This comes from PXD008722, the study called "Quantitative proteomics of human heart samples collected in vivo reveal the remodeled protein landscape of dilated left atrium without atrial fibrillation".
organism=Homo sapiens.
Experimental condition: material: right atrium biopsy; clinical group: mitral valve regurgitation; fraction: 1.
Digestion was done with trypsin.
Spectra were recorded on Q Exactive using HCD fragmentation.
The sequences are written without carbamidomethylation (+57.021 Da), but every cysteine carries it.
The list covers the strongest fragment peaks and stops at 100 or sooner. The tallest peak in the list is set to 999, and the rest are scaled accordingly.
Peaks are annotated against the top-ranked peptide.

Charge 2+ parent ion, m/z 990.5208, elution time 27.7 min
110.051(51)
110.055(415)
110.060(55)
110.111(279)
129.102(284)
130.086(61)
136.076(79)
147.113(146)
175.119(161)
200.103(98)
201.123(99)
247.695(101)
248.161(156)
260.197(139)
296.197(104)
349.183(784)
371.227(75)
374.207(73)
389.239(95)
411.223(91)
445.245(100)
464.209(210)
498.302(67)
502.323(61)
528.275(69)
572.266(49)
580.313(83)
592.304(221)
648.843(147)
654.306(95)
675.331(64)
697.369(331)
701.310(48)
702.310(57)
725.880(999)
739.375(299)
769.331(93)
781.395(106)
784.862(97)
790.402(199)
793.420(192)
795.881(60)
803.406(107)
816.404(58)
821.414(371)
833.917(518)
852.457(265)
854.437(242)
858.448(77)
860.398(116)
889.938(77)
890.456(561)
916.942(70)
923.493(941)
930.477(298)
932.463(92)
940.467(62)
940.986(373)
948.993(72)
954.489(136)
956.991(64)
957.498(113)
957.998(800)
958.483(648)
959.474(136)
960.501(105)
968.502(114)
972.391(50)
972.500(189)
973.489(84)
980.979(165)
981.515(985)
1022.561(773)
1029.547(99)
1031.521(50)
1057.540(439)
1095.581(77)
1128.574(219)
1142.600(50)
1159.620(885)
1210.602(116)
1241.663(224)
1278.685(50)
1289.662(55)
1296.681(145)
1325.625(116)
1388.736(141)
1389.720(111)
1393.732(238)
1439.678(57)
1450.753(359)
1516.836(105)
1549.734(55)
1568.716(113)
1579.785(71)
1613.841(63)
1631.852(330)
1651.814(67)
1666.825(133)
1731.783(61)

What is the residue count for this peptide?
18 residues long.

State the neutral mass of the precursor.
1979.027 Da. Working: subtract the proton mass 1.00728 from the m/z, then multiply by 2.

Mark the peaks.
{"175.12": "y1", "201.12": "b2", "296.20": "b3-H2O", "349.18": "y3", "464.21": "y4", "580.31": "y10 2+", "592.30": "y5", "648.84": "y11 2+", "697.37": "y12 2+", "725.88": "y13 2+", "739.38": "y6", "781.40": "y14-H2O 2+", "790.40": "y14 2+", "793.42": "a8", "803.41": "b8-H2O", "821.41": "b8", "833.92": "y15 2+", "852.46": "y7", "890.46": "y16 2+", "923.49": "y8", "932.46": "y17-NH3 2+", "940.47": "b9-H2O", "940.99": "y17 2+", "981.52": "prec-H2O 2+", "1022.56": "y9", "1029.55": "a10", "1057.54": "b10", "1128.57": "b11", "1142.60": "y10-NH3", "1159.62": "y10", "1241.66": "b12", "1296.68": "y11", "1388.74": "b13", "1393.73": "y12", "1450.75": "y13", "1516.84": "b14", "1579.79": "y14", "1613.84": "b15-H2O", "1631.85": "b15", "1666.83": "y15"}

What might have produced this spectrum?
VTLSEGPHHVALFKDSSR
Conf.: very strong, 99%
Close rivals: none

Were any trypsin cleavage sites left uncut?
Cleavage was missed after K14, for a total of 1.

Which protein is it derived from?
Dynamin-like GTPase OPA1, mitochondrial (OPA1, O60313), residues 329 to 346.

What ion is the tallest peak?
The peak at m/z 725.880 is assigned to y13 2+, which represents the last 13 residues (GPHHVALFKDSSR), charge 2+.

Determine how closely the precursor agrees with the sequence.
The error is +2.3 ppm relative to the theoretical m/z of 990.5185.